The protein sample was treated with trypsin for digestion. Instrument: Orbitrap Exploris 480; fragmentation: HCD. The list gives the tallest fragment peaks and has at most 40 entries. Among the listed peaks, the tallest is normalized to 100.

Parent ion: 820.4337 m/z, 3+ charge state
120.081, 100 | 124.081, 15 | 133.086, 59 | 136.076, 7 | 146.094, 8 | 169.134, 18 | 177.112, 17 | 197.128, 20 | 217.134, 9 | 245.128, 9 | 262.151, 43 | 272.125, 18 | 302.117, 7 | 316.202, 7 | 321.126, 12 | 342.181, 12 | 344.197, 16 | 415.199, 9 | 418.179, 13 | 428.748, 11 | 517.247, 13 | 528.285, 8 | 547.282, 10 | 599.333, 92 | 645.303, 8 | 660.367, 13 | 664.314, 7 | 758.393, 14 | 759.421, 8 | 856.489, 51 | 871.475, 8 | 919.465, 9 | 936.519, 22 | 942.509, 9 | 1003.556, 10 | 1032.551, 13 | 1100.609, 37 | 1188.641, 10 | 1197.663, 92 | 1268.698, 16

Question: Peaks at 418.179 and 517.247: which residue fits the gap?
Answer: gap=99.068; residue=valine (V); residue mass=99.068

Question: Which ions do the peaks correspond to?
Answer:
262.151	y2
547.282	y5
660.367	y6
856.489	y8
428.748	y8²⁺
1003.556	y9
1100.609	y10
1197.663	y11
599.333	y11²⁺
1268.698	y12
321.126	b2
418.179	b3
517.247	b4
664.314	b5
169.134	internal-PV-CO
197.128	internal-PV
217.134	internal-FP-CO
245.128	internal-FP
302.117	internal-PCT
342.181	internal-PPF
344.197	internal-FPV
415.199	internal-PCTL
528.285	internal-PCTLL
645.303	internal-PVFPCT
120.081	Imm-F

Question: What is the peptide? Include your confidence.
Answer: (ac)-MFPVFPCTLLAPPFPVLGLDSR, probability 0.99
Probable co-eluting peptide: DGVFLYFEDNAGVIVNNKGEMK, charge 3, m/z 820.40; its peaks: b3 272.125, y8 919.465, y9 1032.551, y11 1188.641